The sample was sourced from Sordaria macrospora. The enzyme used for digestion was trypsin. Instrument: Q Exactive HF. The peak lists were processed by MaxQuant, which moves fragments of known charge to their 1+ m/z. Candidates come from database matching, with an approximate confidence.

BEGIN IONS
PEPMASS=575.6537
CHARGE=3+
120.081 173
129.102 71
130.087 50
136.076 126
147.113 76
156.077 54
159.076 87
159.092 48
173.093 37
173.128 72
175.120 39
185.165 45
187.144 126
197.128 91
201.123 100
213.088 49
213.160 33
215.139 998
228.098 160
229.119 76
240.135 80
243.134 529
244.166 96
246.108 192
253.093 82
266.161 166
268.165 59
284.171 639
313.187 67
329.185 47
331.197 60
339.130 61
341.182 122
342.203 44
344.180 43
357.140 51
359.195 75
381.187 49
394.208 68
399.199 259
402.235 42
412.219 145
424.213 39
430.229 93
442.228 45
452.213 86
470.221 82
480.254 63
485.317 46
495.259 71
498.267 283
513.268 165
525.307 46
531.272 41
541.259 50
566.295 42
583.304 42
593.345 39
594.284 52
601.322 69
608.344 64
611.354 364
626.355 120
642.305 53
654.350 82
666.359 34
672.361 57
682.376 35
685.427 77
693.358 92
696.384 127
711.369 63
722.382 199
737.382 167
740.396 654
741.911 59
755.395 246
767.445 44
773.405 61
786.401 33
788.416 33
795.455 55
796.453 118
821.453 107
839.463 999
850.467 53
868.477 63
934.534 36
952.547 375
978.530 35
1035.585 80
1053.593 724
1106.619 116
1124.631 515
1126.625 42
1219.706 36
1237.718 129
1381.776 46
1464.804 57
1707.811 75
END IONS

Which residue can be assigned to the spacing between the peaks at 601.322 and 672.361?
The separation is 71.039, consistent with alanine (A) at residue mass 71.037.

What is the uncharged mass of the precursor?
Neutral mass: 1723.939 Da; formula: (m/z − 1.00728) × 3.

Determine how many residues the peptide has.
Peptide length = 16 residues.

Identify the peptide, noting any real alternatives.
LETGSLATIVEIVDHK
Conf.: confident, 99%
Runners-up: none close

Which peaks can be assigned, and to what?
839.46	y7
215.14	a2
1053.59	y9
740.40	y6
284.17	y2
243.13	b2
1124.63	y10
952.55	y8
611.35	y5
498.27	y4
399.20	y3
755.40	b8-H2O
722.38	y6-H2O
246.11	internal TGS
266.16	y2-H2O
228.10	internal TGS-H2O
1237.72	y11
1106.62	y10-H2O
821.45	y7-H2O
201.12	internal SL
159.08	internal TG
253.09	internal DH
470.22	b5-H2O
654.35	b7-H2O
1035.59	y9-H2O
147.11	y1
229.12	internal VE
359.20	internal TGSL
173.13	internal SL-CO
129.10	y1-H2O
601.32	b6
480.25	y4-H2O
868.48	b9-H2O
773.41	b8
741.91	y14++
1464.80	y14-H2O
672.36	b7
130.09	y1-NH3
381.19	y3-H2O
329.19	internal GSLA
1381.78	y13
185.17	internal IV-CO
342.20	internal IVE
344.18	b3
583.30	b6-H2O
593.35	y5-H2O
173.09	internal AT
934.53	y8-H2O
1219.71	y11-H2O
682.38	y13-H2O++
213.16	internal IV

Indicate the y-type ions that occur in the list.
y1, y2, y3, y4, y5, y6, y7, y8, y9, y10, y11, y13 and y14.

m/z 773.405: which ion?
m/z 773.405 is due to b8, that is, the first 8 residues (LETGSLAT), charge 1+.

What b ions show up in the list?
b2, b3, b6, b7 and b8.